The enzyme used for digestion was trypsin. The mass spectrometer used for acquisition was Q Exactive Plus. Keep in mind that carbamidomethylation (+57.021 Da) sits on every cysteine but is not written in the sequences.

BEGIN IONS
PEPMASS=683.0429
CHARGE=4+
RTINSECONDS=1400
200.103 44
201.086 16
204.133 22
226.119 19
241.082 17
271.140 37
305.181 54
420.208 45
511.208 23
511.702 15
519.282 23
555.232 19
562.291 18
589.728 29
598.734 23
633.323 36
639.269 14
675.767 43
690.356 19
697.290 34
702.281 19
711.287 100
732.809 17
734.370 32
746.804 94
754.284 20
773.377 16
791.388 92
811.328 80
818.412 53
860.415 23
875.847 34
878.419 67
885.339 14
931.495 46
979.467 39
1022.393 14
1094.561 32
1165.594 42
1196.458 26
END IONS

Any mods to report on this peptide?
No, none to report.

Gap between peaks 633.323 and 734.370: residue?
The difference is 101.047, which corresponds to threonine (T), residue mass 101.048.

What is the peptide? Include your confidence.
GCGHVQDMHSSPGAAEETSGTNVDTGK
Confidence in the match: 0.99

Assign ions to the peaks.
  711.287 b14(2+)
  746.804 b15(2+)
  791.388 y8
  811.328 b16(2+)
  878.419 y9
  305.181 y3
  420.208 y4
  200.103 GAA internal
  675.767 b13(2+)
  979.467 y10
  633.323 y6
  875.847 b17(2+)
  734.370 y7
  589.728 b11-18(2+)
  1196.458 b11
  519.282 y5
  598.734 b11(2+)
  860.415 y9-18
  511.208 b5
  204.133 y2
  754.284 b7
  226.119 PGA internal
  702.281 b14-18(2+)
  201.086 AE internal
  773.377 y8-18
  511.702 b9(2+)
  1022.393 b9
  885.339 b8
  639.269 b6

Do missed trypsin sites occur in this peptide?
None.